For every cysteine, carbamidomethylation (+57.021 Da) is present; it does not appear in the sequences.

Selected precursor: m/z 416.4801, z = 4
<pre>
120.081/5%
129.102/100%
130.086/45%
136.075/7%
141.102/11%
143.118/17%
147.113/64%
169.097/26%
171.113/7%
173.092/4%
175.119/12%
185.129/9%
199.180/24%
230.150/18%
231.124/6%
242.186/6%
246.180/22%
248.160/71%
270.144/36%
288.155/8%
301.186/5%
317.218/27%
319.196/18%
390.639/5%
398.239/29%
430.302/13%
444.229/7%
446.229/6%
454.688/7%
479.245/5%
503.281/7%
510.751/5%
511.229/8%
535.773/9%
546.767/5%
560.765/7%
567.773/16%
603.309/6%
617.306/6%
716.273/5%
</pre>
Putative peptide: LLKHM[Oxidation]DHENVIAVK
Confidence: very high, 99%
Mass error: -0.6 ppm | Share of listed intensity explained: 51% | Bond coverage: 7 of 13 | Order not shown by the fragments: L1-H7
Fragment annotation: 129.102 y1-H2O+, 147.113 y1+, 130.086 y1-NH3+, 398.239 internal NVIA, 317.218 y3+, 199.180 a2+, 246.180 y2+, 567.773 b9++, 430.302 y4+, 446.229 b7++, 617.306 b10++, 510.751 b8++

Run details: Proteins were proteolysed with trypsin. Mass spectrometer Q Exactive, fragmentation HCD.